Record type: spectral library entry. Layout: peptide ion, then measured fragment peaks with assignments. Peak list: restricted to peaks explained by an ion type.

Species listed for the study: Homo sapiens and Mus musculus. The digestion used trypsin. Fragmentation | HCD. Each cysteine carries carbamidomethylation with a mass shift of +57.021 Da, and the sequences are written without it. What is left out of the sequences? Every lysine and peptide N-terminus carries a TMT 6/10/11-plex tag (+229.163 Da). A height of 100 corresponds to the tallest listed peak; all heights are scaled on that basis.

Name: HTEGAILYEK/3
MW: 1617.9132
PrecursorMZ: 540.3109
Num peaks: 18
110.071 21 imm. H
136.075 34 imm. Y
230.170 60 cleaved tag
318.669 11 b(4)-18^2
327.674 57 b(4)^2
363.192 39 b(5)^2
367.228 21 b(1)
376.275 68 y(1)
468.276 9 b(2)
487.306 11 y(2)-18
505.318 76 y(2)
597.319 11 b(3)
654.340 32 b(4)
668.381 81 y(3)
697.382 30 a(5)
725.377 100 b(5)
781.464 25 y(4)
838.459 32 b(6)
Match confidence: 99%